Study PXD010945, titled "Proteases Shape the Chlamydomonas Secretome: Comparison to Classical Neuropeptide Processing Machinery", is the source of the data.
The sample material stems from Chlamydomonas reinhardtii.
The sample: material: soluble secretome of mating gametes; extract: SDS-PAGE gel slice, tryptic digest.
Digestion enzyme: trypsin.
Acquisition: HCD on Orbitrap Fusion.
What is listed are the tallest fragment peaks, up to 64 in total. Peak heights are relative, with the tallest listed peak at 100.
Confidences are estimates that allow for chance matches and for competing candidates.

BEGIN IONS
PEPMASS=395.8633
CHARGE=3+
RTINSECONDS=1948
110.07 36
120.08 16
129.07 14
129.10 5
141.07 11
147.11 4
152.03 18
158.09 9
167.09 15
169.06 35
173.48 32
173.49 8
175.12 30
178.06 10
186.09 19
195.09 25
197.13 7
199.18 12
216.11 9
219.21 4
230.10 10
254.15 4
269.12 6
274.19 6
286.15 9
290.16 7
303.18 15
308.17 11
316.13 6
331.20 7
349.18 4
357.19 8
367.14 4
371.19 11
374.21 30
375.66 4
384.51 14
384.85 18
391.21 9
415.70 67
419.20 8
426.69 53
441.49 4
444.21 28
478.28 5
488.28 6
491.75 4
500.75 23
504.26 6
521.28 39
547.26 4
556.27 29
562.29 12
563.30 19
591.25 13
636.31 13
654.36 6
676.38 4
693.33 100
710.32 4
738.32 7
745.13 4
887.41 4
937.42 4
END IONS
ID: GQLGHGDFAQR
Chance of being right: 0.99
Elemental formula: C50H76N18O16
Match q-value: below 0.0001
Protein: Regulator of chromosome condensation (CHLRE_17g742200v5, A8JEA7)
Neutral mass: 1184.568 Da
Order not shown by the fragments: G1-Q2
Fragment matches: {"y(1)": 175.12, "y(2)": 303.18, "y(3)": 374.21, "y(4)": 521.28, "y(5)": 636.31, "y(6)": 693.33, "y(7)++": 415.70, "y(8)": 887.41, "y(8)++": 444.21, "y(9)++": 500.75, "b(2)": 186.09, "y(2)-NH3": 286.15, "y(3)-NH3": 357.19, "y(4)-NH3": 504.26, "y(9)-H2O++": 491.75, "y(10)-NH3++": 556.27, "b(2)-NH3": 169.06, "a(2)": 158.09, "int(GH-CO)": 167.09, "int(GH)": 195.09, "int(LGH)": 308.17, "int(GHGD)": 367.14, "imm H": 110.07, "imm F": 120.08}